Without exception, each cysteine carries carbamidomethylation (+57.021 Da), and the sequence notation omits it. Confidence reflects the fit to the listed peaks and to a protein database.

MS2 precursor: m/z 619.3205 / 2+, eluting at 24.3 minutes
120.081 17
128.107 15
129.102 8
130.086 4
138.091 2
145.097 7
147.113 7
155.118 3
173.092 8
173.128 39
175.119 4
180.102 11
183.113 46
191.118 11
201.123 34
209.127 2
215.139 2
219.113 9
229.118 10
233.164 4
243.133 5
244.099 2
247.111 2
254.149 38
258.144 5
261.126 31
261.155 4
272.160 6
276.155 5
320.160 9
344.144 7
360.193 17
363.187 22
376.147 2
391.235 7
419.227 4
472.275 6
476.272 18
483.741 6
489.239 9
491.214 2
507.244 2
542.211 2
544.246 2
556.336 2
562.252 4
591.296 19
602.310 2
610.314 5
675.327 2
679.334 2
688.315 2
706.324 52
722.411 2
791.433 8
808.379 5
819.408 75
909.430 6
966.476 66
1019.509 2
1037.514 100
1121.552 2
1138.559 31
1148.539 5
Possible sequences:
* VTAFLDDLSQ(deam)K (prob. 0.99)
Modifications: deamidation on Q10; Molecular formula: C55H88N12O20; Theoretical neutral mass: 1236.6238 Da; Explained intensity: 80%; Organism: Homo sapiens
Fragment matches: 120.081 [immonium F], 129.102 [y1-18], 130.086 [y1-17], 145.097 [internal TA-28], 147.113 [y1], 173.092 [internal TA], 173.128 [a2], 183.113 [b2-18], 191.118 [internal AF-28], 201.123 [b2], 219.113 [internal AF], 229.118 [internal LD], 254.149 [b3-18], 258.144 [y2-18], 272.160 [b3], 276.155 [y2], 320.160 [internal TAF], 344.144 [internal LDD], 363.187 [y3], 391.235 [a4], 419.227 [b4], 476.272 [y4], 483.741 [y8^2+], 491.214 [internal FLDD], 591.296 [y5], 610.314 [prec-18^2+], 688.315 [y6-18], 706.324 [y6], 819.408 [y7], 966.476 [y8], 1019.509 [y9-18], 1037.514 [y9], 1138.559 [y10]

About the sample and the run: Sample from Homo sapiens. The digesting enzyme was trypsin. Fragmentation | HCD.